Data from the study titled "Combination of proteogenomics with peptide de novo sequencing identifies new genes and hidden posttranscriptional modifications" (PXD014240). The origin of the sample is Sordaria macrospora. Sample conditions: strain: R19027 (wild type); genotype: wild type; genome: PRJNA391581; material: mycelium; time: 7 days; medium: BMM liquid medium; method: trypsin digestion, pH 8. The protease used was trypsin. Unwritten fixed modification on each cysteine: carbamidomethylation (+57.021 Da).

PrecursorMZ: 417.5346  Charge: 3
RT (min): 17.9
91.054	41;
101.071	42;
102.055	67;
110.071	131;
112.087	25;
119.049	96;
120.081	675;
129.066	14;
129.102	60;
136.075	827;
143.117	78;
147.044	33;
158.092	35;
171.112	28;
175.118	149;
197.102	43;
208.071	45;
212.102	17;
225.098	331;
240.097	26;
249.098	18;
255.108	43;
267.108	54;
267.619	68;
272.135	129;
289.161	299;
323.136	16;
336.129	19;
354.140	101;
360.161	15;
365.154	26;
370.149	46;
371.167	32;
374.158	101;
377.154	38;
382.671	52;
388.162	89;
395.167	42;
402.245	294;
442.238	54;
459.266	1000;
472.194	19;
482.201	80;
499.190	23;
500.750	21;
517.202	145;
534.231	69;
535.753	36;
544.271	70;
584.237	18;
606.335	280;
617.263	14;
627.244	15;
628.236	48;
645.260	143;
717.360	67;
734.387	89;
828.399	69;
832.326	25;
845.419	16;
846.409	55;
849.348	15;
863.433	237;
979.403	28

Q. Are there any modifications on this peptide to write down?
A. No, none.

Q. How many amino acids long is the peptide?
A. Number of residues: 10.

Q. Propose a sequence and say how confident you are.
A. YSHEQFGLNR (99%)

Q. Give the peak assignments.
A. 101.071 (Q immonium), 102.055 (E immonium), 110.071 (H immonium), 112.087 (R-17 immonium), 120.081 (F immonium), 136.075 (Y immonium), 143.117 (int. GL-28), 158.092 (y_1-17), 171.112 (int. GL), 175.118 (y_1), 197.102 (int. SH-28), 225.098 (int. SH), 249.098 (int. HE-18), 267.108 (int. HE), 272.135 (y_2-17), 289.161 (y_2), 323.136 (b_5^2+), 336.129 (int. SHE-18), 354.140 (int. SHE), 370.149 (b_3-18), 377.154 (int. HEQ-18), 388.162 (b_3), 395.167 (int. HEQ), 402.245 (y_3), 442.238 (y_4-17), 459.266 (y_4), 482.201 (int. SHEQ), 499.190 (b_4-18), 500.750 (y_8^2+), 517.202 (b_4), 535.753 (y_9-17^2+), 544.271 (y_9^2+), 606.335 (y_5), 617.263 (a_5), 627.244 (b_5-18), 628.236 (b_5-17), 645.260 (b_5), 717.360 (y_6-17), 734.387 (y_6), 832.326 (b_7-17), 845.419 (y_7-18), 846.409 (y_7-17), 849.348 (b_7), 863.433 (y_7)

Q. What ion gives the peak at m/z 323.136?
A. m/z: 323.136 | Ion: b_5^2+ | Description: the first 5 residues (YSHEQ), charge 2+

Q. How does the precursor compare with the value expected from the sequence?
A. We calculate m/z 417.5353, so the error is -1.6 ppm.

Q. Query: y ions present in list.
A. y1, y2, y3, y4, y5, y6, y7, y8 and y9.